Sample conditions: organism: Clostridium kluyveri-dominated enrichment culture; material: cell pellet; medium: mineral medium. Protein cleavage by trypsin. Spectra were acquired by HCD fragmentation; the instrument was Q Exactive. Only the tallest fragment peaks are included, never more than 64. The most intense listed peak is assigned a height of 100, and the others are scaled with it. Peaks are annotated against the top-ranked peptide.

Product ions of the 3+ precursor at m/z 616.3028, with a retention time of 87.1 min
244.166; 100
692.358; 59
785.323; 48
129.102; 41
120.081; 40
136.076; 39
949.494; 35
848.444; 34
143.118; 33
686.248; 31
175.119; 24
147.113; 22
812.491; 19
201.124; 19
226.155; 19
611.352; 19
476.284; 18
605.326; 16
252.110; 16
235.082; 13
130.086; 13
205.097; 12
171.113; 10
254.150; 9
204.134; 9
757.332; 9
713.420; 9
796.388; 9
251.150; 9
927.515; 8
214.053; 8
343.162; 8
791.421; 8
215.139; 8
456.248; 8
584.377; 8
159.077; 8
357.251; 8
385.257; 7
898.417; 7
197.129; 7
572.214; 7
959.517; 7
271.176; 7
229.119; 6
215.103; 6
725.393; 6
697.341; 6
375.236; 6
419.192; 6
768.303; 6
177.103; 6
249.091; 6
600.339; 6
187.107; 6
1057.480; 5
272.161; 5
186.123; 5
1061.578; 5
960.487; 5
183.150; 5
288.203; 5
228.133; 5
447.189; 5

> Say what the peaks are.
y1 +R: 175.119
y2 +L: 288.203
y3 +S: 375.236
y4 +T: 476.284
y5 +E: 605.326
y6 +S: 692.358
y7 +V: 791.421
y8 +G: 848.444
y9 +T: 949.494
b2 +NH: 252.110
b6: 686.248
b7 +V: 785.323
b8 +I: 898.417
y2-NH3: 271.176
b2-NH3: 235.082
b7-NH3: 768.303
a7: 757.332
internal ITG-H2O: 254.150
internal ITG: 272.161
Imm-F: 120.081

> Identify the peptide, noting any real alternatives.
NHGFDDVITGVSETSLR (99%)

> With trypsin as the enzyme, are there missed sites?
No missed sites.

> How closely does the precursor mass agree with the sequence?
The computed m/z is 616.3025; the error is therefore +0.5 ppm.

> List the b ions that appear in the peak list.
b2, b6, b7 and b8.